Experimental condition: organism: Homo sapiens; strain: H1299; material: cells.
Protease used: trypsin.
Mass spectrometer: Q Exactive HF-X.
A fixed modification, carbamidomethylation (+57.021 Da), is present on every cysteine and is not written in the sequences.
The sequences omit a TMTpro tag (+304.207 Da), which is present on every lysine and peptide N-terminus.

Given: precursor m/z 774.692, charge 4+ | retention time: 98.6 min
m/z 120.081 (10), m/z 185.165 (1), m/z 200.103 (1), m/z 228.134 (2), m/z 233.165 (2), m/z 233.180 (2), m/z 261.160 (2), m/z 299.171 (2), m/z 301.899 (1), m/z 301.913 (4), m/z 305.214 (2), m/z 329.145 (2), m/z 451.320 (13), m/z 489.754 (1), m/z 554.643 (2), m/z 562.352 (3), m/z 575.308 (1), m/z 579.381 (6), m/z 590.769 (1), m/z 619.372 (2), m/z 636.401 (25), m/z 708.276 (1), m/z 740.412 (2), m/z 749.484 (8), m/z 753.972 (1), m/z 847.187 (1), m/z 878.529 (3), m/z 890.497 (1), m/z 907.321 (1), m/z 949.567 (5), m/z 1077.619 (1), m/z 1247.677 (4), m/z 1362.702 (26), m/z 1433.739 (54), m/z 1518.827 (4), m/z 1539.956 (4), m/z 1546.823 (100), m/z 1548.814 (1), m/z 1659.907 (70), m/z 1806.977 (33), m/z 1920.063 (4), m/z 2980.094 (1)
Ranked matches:
* LRECDGLVDALIFIVQAEIGQK (prob. 99%)
PTMs: only the fixed ones
Elemental formula: C126[13C]14H233N31[15N]4O40S
Calculated mass: 3094.7346 Da
Backbone bonds with an ion: 15 of 21
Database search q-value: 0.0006
Order taken from the database: L1-D5, G6-V8
Peak assignments:
m/z 120.08: immonium F
m/z 200.10: int. QA
m/z 228.13: int. VQ
m/z 233.17: int. IF-CO
m/z 261.16: int. IF
m/z 299.17: int. VQA
m/z 305.21: intact tag
m/z 329.15: int. QAE
m/z 451.32: y1
m/z 489.75: b5 2+
m/z 562.35: y2-NH3
m/z 579.38: y2
m/z 619.37: y3-NH3
m/z 636.40: y3
m/z 749.48: y4
m/z 878.53: y5
m/z 949.57: y6
m/z 1077.62: y7
m/z 1247.68: b8
m/z 1362.70: b9
m/z 1433.74: b10
m/z 1518.83: a11
m/z 1546.82: b11
m/z 1659.91: b12
m/z 1806.98: b13
m/z 1920.06: b14